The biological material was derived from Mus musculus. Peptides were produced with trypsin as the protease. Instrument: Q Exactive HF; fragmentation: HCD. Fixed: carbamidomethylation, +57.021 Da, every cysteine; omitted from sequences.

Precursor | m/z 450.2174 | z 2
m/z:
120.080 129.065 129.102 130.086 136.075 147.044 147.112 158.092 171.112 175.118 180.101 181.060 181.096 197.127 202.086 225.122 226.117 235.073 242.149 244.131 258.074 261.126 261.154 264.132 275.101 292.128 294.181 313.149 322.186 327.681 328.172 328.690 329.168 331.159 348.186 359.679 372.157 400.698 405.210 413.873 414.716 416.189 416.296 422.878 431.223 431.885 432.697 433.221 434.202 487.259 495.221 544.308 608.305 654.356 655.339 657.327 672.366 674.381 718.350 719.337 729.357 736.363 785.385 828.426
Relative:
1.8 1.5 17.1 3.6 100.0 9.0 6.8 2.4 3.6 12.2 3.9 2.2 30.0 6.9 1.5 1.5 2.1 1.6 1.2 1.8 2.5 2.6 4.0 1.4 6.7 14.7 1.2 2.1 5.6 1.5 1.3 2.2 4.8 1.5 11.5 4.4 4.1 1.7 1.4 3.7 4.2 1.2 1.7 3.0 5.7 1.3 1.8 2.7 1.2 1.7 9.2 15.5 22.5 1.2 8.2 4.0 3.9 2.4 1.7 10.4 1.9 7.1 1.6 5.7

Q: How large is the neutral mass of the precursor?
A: Evaluating 2 × (m/z − 1.00728) gives 898.420 Da.

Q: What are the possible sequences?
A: YQIM[+15.9949]SNK
Est. probability: 99%

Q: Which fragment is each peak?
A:
147.112 → y1 +K
261.154 → y2 +N
348.186 → y3 +S
495.221 → y4 +M[+15.9949]
608.305 → y5 +I
736.363 → y6 +Q
292.128 → b2 +YQ
405.210 → b3 +I
129.102 → y1-H2O
130.086 → y1-NH3
244.131 → y2-NH3
331.159 → y3-NH3
431.223 → y4-CH4SO
544.308 → y5-CH4SO
672.366 → y6-CH4SO
718.350 → y6-H2O
719.337 → y6-NH3
359.679 → y6-H2O^2
275.101 → b2-NH3
264.132 → a2
235.073 → internal M[+15.9949]S
242.149 → internal QI
261.126 → internal IM[+15.9949]
136.075 → imm(Y)

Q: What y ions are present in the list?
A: y1, y2, y3, y4, y5 and y6.